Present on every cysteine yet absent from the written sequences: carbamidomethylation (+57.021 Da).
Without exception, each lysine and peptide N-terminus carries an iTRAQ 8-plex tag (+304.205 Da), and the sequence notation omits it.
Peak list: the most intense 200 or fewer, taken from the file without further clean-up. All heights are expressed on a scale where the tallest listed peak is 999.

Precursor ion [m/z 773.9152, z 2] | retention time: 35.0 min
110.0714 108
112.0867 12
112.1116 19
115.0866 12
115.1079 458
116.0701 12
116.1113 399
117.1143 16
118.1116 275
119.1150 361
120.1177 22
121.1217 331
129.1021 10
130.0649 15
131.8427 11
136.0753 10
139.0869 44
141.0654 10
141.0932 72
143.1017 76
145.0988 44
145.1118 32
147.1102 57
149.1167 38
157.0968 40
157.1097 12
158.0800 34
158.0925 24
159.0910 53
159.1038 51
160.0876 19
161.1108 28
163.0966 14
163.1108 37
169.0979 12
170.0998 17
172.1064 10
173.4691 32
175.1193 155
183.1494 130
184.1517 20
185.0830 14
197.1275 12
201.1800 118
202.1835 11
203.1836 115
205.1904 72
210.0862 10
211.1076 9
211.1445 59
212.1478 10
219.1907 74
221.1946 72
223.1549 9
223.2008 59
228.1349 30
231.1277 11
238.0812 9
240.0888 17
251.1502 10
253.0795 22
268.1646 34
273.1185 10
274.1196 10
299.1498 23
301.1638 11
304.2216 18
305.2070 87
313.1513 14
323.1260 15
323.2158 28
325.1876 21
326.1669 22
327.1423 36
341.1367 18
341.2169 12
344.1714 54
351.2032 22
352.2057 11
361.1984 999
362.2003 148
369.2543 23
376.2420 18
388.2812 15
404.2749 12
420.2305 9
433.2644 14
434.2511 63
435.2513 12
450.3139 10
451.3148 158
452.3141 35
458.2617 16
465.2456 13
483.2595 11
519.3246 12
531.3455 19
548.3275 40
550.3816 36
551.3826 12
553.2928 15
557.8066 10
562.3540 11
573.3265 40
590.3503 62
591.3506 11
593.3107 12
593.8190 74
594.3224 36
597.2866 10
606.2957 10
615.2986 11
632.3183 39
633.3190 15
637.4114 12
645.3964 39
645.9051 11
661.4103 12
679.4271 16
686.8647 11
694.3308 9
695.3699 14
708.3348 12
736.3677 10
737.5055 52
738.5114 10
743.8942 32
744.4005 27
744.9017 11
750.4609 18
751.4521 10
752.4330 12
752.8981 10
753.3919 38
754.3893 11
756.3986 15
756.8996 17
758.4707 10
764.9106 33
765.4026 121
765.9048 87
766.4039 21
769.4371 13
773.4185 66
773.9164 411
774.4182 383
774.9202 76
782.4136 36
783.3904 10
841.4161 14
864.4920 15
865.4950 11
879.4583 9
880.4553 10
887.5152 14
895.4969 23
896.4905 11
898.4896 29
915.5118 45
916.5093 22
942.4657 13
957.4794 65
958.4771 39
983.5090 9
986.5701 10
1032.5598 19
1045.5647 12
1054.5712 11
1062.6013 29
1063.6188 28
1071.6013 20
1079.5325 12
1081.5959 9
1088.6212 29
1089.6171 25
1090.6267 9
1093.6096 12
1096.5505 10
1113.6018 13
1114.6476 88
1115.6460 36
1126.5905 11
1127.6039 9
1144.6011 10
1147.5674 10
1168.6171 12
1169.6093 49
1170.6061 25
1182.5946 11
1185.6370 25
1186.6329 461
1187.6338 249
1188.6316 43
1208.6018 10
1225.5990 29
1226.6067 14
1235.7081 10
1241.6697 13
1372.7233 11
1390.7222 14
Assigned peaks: 175.1193 = y1 +R; 361.1984 = y2 +W; 632.3183 = y5 +VGD; 957.4794 = y8 +PVE; 1113.6018 = y9 +R; 434.2511 = b1 +E; 590.3503 = b2 +R; 915.5118 = b5 +PVE; 458.2617 = b5++; 1071.6013 = b7 +VG; 1186.6329 = b8 +D; 593.8190 = b8++; 1372.7233 = b9 +W; 686.8647 = b9++; 157.1097 = y1-H2O; 158.0925 = y1-NH3; 344.1714 = y2-NH3; 1096.5505 = y9-NH3; 573.3265 = b2-NH3; 769.4371 = b4-NH3; 898.4896 = b5-NH3; 1054.5712 = b7-NH3; 1168.6171 = b8-H2O; 1169.6093 = b8-NH3; 562.3540 = a2; 764.9106 = precursor-H2O++; 765.4026 = precursor-NH3++; 773.9164 = precursor++; 129.1021 = VG-CO internal; 157.0968 = VG internal; 197.1275 = PV internal; 326.1669 = PVE internal; 597.2866 = PVEVGD internal; 112.0867 = immonium R-NH3; 159.0910 = immonium W; 115.1079 = tag reporter; 116.1113 = tag reporter; 117.1143 = tag reporter; 118.1116 = tag reporter; 119.1150 = tag reporter; 120.1177 = tag reporter; 121.1217 = tag reporter; 362.2003 = y2 iso1; 435.2513 = b1 iso1; 591.3506 = b2 iso1; 594.3224 = b8++ iso1; 633.3190 = y5 iso1; 765.9048 = precursor-NH3++ iso1; 766.4039 = precursor-NH3++ iso2; 774.4182 = precursor++ iso1; 774.9202 = precursor++ iso2; 916.5093 = b5 iso1; 958.4771 = y8 iso1; 1170.6061 = b8-NH3 iso1; 1187.6338 = b8 iso1; 1188.6316 = b8 iso2
Top hit: ERPVEVGDWR - 0.98
Modifications: only the fixed ones
Elemental formula: C61[13C]7H107N20[15N]O20
Calculated monoisotopic mass: 1545.8206 Da
Explained intensity: 62%
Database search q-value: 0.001
Order not fixed by the main ion series: P3-E5, V6-G7

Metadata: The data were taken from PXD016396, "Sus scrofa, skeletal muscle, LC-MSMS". This sample is of Sus scrofa domesticus origin. The sample: run type: fraction series; strain: Duroc x Landrace x Large White crossbred; material: longissimus dorsi skeletal muscle; multiplexed diets: control (1.31% lysine), lysine deficiency (0.83% lysine), lysine rescue, pooled reference; fraction: 10. The enzyme used for digestion was trypsin. For these measurements the instrument was Orbitrap Fusion and fragmentation was done by HCD.